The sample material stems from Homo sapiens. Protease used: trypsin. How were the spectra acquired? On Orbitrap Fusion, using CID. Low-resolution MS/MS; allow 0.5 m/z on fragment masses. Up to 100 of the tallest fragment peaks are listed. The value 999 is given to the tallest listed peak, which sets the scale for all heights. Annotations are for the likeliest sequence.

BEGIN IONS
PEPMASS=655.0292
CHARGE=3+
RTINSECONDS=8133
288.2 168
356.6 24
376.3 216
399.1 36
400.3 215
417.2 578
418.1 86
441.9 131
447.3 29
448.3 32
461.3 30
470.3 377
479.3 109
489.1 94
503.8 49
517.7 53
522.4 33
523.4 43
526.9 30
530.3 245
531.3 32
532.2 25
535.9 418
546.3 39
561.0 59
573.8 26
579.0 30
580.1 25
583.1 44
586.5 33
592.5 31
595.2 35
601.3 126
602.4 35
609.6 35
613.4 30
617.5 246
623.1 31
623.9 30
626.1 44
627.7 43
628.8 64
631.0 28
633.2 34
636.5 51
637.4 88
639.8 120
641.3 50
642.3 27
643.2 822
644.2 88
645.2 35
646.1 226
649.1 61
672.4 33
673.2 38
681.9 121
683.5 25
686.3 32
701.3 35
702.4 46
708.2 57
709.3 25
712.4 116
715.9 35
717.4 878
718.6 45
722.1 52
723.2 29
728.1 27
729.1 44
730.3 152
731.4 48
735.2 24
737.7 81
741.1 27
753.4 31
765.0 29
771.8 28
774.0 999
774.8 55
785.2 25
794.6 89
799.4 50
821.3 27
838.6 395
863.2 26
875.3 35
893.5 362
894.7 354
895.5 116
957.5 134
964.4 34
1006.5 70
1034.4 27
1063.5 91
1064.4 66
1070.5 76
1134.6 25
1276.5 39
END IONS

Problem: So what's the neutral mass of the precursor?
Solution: Using (m/z − 1.00728) × 3, the mass is 1962.066 Da.

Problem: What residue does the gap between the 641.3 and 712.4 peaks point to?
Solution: The gap comes to 71.1. The residue that fits is alanine (A), residue mass 71.0.

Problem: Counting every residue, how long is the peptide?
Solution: It has 17 residues.

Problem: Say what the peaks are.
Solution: 288.2 -> y2 | 417.2 -> y3 | 530.3 -> y4 | 601.3 -> y5 | 730.3 -> y6 | 893.5 -> y7 | 1006.5 -> y8 | 503.8 -> y8 2+ | 1063.5 -> y9 | 400.3 -> b2 | 641.3 -> b5 | 712.4 -> b6 | 799.4 -> b7 | 957.5 -> b9 | 1070.5 -> b10 | 535.9 -> b10 2+ | 717.4 -> b13 2+ | 774.0 -> b14 2+ | 838.6 -> b15 2+ | 894.7 -> b16 2+ | 441.9 -> b8-H2O 2+ | 470.3 -> b9-H2O 2+ | 479.3 -> b9 2+ or b3-H2O | 617.5 -> b11 2+ or y11-H2O 2+ | 418.1 -> y3 13C | 531.3 -> y4 13C | 602.4 -> y5 13C | 642.3 -> b5 13C | 731.4 -> y6 13C | 1064.4 -> y9 13C

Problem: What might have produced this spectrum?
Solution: (+229.16)-AVPSGASTGIYEALELR - 99%